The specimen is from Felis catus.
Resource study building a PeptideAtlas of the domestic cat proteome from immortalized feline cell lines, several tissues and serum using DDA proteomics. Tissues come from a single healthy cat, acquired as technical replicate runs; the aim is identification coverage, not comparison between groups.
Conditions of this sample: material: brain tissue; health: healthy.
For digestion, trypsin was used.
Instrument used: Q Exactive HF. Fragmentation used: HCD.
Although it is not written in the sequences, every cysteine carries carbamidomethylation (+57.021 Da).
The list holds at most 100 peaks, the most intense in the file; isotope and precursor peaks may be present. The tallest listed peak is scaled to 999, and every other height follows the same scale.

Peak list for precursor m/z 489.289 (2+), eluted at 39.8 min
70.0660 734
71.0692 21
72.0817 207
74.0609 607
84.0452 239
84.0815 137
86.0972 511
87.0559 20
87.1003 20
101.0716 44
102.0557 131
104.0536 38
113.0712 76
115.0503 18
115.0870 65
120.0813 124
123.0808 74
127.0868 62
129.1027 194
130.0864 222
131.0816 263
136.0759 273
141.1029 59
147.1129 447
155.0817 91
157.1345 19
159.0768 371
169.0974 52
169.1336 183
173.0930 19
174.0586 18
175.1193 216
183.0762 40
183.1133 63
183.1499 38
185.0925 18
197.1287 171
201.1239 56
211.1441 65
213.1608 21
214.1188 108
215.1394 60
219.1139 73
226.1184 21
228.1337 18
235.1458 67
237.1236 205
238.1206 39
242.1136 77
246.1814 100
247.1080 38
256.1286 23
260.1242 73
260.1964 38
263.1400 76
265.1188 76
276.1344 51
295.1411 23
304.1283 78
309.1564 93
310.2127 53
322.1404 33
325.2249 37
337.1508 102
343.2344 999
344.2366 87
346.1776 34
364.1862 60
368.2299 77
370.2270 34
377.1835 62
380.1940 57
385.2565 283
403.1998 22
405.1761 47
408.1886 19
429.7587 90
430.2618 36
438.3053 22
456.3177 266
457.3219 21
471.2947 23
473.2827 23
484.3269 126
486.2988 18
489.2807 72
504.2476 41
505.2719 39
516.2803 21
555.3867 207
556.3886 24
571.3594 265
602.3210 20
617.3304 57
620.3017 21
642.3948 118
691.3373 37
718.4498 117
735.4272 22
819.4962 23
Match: TGTYVLPVK, probability 99%
Explained intensity: 68%
Bond coverage: 7 of 8
Protein: Alpha-2-macroglobulin (A2M, A0ABI7YCN6)
Protein positions: 497-505
Neutral mass: 976.563 Da
Assignments:
147.1129  y1
246.1814  y2
343.2344  y3
456.3177  y4
555.3867  y5
718.4498  y6
819.4962  y7
159.0768  b2
260.1242  b3
129.1027  y1-H2O
130.0864  y1-NH3
325.2249  y3-H2O
438.3053  y4-H2O
429.7587  y8-H2O²⁺
242.1136  b3-H2O
405.1761  b4-H2O
504.2476  b5-H2O
617.3304  b6-H2O
74.0609  a1
131.0816  a2
169.1336  int PV-CO
183.1499  int LP-CO
197.1287  int PV
211.1441  int LP
213.1608  int VL
235.1458  int YV-CO
237.1236  int TY-CO
247.1080  int TY-H2O
263.1400  int YV
265.1188  int TY
304.1283  int GTY-H2O
310.2127  int VLP
322.1404  int GTY
346.1776  int TYV-H2O
364.1862  int TYV
70.0660  immonium P
72.0817  immonium V
84.0815  immonium K-NH3
86.0972  immonium L/I
136.0759  immonium Y
71.0692  immonium P isotope
87.1003  immonium L/I isotope
344.2366  y3 isotope
430.2618  y8-H2O²⁺ isotope
457.3219  y4 isotope
556.3886  y5 isotope